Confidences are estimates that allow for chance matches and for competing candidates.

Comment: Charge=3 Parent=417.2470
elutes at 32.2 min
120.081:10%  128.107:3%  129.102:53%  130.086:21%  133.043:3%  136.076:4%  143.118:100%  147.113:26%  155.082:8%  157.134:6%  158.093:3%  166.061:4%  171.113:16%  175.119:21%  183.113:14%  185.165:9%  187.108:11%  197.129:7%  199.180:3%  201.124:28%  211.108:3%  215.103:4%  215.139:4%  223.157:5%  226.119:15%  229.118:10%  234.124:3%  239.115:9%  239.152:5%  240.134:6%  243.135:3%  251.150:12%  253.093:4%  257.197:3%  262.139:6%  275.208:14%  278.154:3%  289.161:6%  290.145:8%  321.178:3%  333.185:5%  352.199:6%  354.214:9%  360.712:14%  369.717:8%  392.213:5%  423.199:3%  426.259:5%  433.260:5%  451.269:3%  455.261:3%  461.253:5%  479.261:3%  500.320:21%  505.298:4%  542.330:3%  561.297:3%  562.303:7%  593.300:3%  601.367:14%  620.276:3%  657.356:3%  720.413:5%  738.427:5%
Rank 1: GLEVLHTPQKK
Est. probability: 99%
Close rivals: none
Chemical formula: C56H96N16O16
Theoretical neutral mass: 1248.7190 Da
Mass error: +0.1 ppm
Cleavages seen: 7 of 10
From protein: Metalloprotease TldD/E C-terminal domain-containing protein (TDE_2405, Q73JL3)
Neutral mass: 1248.719 Da
Order not fixed by the main ion series: G1-L2, E3-V4, P8-Q9
Ion assignments:
a2: 143.118
y1-H2O: 129.102
EV-CO internal: 201.124
y1: 147.113
y1-NH3: 130.086
y4: 500.320
b2: 171.113
PQ internal: 226.119
y5: 601.367
y2: 275.208
y6-H2O^2: 360.712
LH internal: 251.150
EV internal: 229.118
PQK internal: 354.214
HT internal: 239.115
y6^2: 369.717
LHT internal: 352.199
LH-CO internal: 223.157
y7^2: 426.259
y6: 738.427
y6-H2O: 720.413
LE-CO internal: 215.139
TPQK internal: 455.261
y2-H2O: 257.197
LE internal: 243.135
EV-H2O internal: 211.108
b9-H2O^2: 479.261
VLHT internal: 451.269

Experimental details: Sample: Treponema denticola ATCC 35405. Experimental condition: strain: ATCC 35405. The sample was digested using trypsin. MS/MS on Q Exactive, fragmentation by HCD.